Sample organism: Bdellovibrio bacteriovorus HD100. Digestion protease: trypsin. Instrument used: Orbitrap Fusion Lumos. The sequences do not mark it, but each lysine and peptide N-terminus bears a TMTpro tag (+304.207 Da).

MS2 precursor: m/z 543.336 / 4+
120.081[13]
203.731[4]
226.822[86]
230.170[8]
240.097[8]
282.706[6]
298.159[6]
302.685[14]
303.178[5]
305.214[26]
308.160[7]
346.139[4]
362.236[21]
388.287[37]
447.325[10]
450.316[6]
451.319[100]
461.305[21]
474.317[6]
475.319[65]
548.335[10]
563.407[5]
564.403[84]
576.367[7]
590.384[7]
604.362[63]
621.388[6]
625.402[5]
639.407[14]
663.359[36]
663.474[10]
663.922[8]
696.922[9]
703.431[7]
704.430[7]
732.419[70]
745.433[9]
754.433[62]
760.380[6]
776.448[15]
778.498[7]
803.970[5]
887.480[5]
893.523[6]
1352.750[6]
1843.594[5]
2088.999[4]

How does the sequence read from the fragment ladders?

The precursor appears at m/z 543.336 with charge 4+; its neutral mass is 2169.315 Da.

y ladder as read from the C-terminus, with water plus a proton (19.018) as the base:
y1 451.319: +432.301 = K(+304.21)
y2 564.403: +113.084 = L/I
y3 663.474: +99.071 = V
y4 778.498: +115.024 = D
y5 893.523: +115.025 = D
From the last y ion up to MH+: 1276.80 = an unresolved gap

b ions read from the N-terminal end; the starting point is a proton (1.007):
b1 362.236: +361.229 = G with the terminal +304.21
b2 475.319: +113.083 = L/I
b3 604.362: +129.043 = E
b4 732.419: +128.057 = Q

From b 732.419, y 893.523 and the neutral mass: 545.39 = possibly K(+304.21) + L/I

What the steps support is GLEQ[gap 545.39]DDVLK; they leave the rest open. L stands for leucine or isoleucine, which have the same mass.

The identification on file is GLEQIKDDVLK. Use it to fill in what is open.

The gap of 545.39 is IK[TMTpro], calculated 545.386.
Its calculated mass is 2169.319 Da, and the precursor gives 2169.315.

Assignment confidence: 0.99
Fragment matches:
y2++: 282.706
intact tag: 305.214
b1: 362.236
a2: 447.325
y1: 451.319
b2: 475.319
internal-KD: 548.335
y2: 564.403
a3: 576.367
b3: 604.362
b6++: 639.407
internal-KDD: 663.359
y3: 663.474
b7++: 696.922
a4: 704.430
b4: 732.419
b8-H2O++: 745.433
b8++: 754.433
internal-IKDD: 776.448
y4: 778.498
b9++: 803.970
y5: 893.523